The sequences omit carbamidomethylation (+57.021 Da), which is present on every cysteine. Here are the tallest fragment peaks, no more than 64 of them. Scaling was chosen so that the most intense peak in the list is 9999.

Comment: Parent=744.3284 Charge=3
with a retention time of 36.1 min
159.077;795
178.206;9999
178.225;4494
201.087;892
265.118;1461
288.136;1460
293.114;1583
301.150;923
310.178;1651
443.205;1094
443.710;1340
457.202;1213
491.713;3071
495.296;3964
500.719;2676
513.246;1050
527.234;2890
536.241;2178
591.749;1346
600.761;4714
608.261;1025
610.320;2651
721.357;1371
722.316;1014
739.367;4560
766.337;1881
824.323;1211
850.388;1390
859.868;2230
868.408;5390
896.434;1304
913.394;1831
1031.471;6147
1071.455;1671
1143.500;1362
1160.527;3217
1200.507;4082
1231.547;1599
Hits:
  GTFAHHDFSAEYEEDGKYK	0.99
Mods: none; Molecular formula: C100H135N25O34; Precursor mass error: +1.4 ppm; Cleavages seen: 11 of 18; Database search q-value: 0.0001; Observed mass: 2229.963 Da
Annotation: y2 310.178 | y4 495.296 | y5 610.320 | y6 739.367 | y7 868.408 | y8 1031.471 | y9 1160.527 | y10 1231.547 | b2 159.077 | b7 766.337 | b8 913.394 | b8++ 457.202 | b9++ 500.719 | b10 1071.455 | b10++ 536.241 | b11 1200.507 | b11++ 600.761 | y6-H2O 721.357 | y7-H2O 850.388 | y9-NH3 1143.500 | b3-H2O 288.136 | b9-H2O++ 491.713 | b10-H2O++ 527.234 | b11-H2O++ 591.749 | internal AE 201.087 | internal EY-CO 265.118 | internal EY 293.114 | internal DGK 301.150

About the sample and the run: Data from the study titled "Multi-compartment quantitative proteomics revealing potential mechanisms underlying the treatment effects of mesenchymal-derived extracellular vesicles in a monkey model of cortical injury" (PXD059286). Taxon: Macaca mulatta. Experimental condition: material: depleted plasma; health: cortical injury of primary motor cortex; time: 14 days after injury (before second infusion). Digestion: trypsin. Measured on Orbitrap Fusion Lumos (HCD).